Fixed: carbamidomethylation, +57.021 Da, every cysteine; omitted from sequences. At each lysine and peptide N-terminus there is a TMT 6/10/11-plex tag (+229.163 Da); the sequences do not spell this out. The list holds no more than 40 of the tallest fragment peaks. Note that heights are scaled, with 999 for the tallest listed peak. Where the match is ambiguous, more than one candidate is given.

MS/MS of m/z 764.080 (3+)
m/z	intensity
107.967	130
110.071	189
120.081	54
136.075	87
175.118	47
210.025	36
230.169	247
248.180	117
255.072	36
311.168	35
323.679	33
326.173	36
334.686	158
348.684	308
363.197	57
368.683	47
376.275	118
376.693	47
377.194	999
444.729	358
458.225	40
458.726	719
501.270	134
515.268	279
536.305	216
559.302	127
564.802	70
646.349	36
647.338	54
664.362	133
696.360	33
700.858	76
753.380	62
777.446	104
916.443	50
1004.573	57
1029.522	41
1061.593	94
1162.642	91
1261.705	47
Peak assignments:
m/z 377.194: b5 2+
m/z 458.726: b6 2+
m/z 348.684: b4 2+
m/z 515.268: b7 2+
m/z 230.169: intact tag
m/z 536.305: y2
m/z 110.071: H immonium
m/z 664.362: y3
m/z 559.302: b3
m/z 376.275: y1
m/z 777.446: y4
m/z 1061.593: y8
m/z 1162.642: y9
m/z 136.075: Y immonium
m/z 700.858: b12 2+
m/z 564.802: b8 2+
m/z 753.380: b5
m/z 1004.573: y7
m/z 647.338: y3-NH3
m/z 916.443: b6
m/z 368.683: b5-NH3 2+
m/z 1261.705: y10
m/z 1029.522: b7
m/z 646.349: y3-H2O
m/z 696.360: b4
Proposed peptides:
1. QSNHGYIVTGGGLLQCK, probability 99%
PTMs: only the fixed ones
Theoretical neutral mass: 2289.2305 Da
Bonds covered: 13 of 16
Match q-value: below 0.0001
Species: Mus musculus
Observed mass: 2289.218 Da
Order taken from the database: Q1-N3

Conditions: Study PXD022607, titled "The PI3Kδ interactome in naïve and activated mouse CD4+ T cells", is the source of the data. Sample organism: Mus musculus. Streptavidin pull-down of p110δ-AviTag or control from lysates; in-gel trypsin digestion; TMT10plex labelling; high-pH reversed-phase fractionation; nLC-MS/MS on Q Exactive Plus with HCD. The sample: material: CD4+ T cell blasts; extract: streptavidin affinity purification; mixed: p110δ-AviTag vs control pull-down, unstimulated vs TCR-stimulated. The peptides result from digestion with trypsin. The instrument in this experiment was Q Exactive Plus; ions were fragmented by HCD.